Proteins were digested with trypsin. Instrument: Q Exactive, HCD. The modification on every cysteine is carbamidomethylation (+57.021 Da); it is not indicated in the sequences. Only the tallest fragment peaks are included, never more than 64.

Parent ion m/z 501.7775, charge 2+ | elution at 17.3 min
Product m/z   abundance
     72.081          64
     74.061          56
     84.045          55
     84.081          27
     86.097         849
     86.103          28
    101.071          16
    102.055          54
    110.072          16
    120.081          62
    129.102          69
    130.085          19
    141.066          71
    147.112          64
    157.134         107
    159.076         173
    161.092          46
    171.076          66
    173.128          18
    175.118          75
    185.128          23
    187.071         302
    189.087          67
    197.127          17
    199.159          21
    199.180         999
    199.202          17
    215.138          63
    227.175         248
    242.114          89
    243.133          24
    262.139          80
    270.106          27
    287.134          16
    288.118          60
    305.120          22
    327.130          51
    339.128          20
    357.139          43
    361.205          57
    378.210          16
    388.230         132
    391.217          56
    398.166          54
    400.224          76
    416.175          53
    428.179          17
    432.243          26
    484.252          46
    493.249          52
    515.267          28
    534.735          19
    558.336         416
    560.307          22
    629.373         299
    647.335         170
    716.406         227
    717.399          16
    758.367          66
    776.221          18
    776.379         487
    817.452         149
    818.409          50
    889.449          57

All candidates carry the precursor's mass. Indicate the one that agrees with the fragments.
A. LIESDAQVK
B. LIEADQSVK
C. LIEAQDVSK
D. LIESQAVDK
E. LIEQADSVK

LIESQAVDK, candidate D. Count of matched b and y ions: 6 for A, 5 for B, 5 for C, 9 for D and 5 for E.

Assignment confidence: firm
Peaks accounted for:
- 147.112: y1
- 262.139: y2
- 361.205: y3
- 432.243: y4
- 560.307: y5
- 647.335: y6
- 776.379: y7
- 889.449: y8
- 227.175: b2
- 129.102: y1-H2O
- 130.085: y1-NH3
- 758.367: y7-H2O
- 199.180: a2
- 215.138: internal IE-CO
- 243.133: internal IE
- 287.134: internal SQA
- 416.175: internal ESQA
- 72.081: imm V
- 84.045: imm E-H2O
- 84.081: imm K-NH3
- 86.097: imm L/I
- 101.071: imm Q
- 102.055: imm E